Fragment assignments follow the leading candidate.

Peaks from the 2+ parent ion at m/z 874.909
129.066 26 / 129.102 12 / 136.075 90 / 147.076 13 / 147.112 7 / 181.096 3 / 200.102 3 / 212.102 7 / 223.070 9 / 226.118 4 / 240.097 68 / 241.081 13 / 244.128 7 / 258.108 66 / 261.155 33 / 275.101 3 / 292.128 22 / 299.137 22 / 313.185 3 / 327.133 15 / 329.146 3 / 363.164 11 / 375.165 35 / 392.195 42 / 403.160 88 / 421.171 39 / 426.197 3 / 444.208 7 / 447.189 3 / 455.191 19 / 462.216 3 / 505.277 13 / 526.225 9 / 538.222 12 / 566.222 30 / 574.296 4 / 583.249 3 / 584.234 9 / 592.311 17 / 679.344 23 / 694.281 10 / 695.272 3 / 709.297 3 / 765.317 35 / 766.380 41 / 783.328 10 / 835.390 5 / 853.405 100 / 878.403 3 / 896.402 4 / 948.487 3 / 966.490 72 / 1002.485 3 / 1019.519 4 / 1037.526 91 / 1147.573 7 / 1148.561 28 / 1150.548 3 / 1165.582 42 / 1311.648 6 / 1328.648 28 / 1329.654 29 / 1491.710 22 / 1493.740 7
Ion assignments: y1-H2O at 129.102, immonium Y at 136.075, y1 at 147.112, int(QA) at 200.102, b2-H2O at 240.097, b2-NH3 at 241.081, y2-NH3 at 244.128, b2 at 258.108, y2 at 261.155, int(QY) at 292.128, int(YY-CO) at 299.137, int(QAL) at 313.185, int(YY) at 327.133, int(YQA) at 363.164, y3-NH3 at 375.165, y3 at 392.195, b3-H2O at 403.160, b3 at 421.171, int(QYY) at 455.191, y4 at 505.277, int(YYQA) at 526.225, b4-H2O at 566.222, y5-H2O at 574.296, int(QYYQ) at 583.249, b4 at 584.234, y5 at 592.311, y6 at 679.344, b5-H2O at 694.281, b5-NH3 at 695.272, b6-H2O at 765.317, y7 at 766.380, b6 at 783.328, y8-H2O at 835.390, y8 at 853.405, b7-H2O at 878.403, y9-H2O at 948.487, y9 at 966.490, y10-H2O at 1019.519, y10 at 1037.526, y11-H2O at 1147.573, y11-NH3 at 1148.561, y11 at 1165.582, y12 at 1328.648, y12 13C at 1329.654, y13 at 1491.710
Peptide call: Q[Deamidated]QYYQALSSSSIMNK
ID confidence: fairly confident
Competing matches: n/a
Monoisotopic mass: 1747.8087 Da
Matched intensity: 91%
Organism: Homo sapiens

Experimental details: The analysed material came from Homo sapiens. Ion dissociation was performed by HCD.